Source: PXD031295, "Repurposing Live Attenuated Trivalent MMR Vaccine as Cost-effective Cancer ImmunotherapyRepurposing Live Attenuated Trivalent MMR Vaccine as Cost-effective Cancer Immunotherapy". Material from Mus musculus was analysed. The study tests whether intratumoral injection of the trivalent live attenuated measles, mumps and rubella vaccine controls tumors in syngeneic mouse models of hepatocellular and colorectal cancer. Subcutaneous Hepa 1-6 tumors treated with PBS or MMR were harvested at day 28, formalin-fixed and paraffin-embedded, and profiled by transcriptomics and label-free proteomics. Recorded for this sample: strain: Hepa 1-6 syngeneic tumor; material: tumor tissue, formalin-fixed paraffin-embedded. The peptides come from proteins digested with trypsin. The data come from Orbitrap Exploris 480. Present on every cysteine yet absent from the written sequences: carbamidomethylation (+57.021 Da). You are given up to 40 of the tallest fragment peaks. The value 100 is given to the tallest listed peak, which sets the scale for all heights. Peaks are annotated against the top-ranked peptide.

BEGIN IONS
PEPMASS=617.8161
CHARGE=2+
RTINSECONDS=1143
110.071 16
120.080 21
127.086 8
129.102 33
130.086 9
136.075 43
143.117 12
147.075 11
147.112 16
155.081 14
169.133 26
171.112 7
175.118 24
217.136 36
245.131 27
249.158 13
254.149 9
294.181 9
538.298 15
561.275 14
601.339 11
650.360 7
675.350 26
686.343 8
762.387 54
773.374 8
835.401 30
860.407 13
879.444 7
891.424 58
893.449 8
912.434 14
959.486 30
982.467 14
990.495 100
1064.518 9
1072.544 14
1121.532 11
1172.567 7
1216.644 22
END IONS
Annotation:
- y1, 175.12
- y4, 538.30
- y5, 675.35
- y6, 762.39
- y7, 891.42
- y8, 990.50
- y9, 1121.53
- y9++, 561.28
- b2, 245.13
- b7, 860.41
- a2, 217.14
- imm. H, 110.07
- imm. Y, 136.08
ID: LMVESHYSLR
How sure: confident
Modifications: none
Precursor error: +0.0 ppm
Share of listed intensity explained: 54%
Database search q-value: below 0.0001
Protein: Galactokinase (Galk1, Q9R0N0)
Protein positions: 306-315
Organism: Mus musculus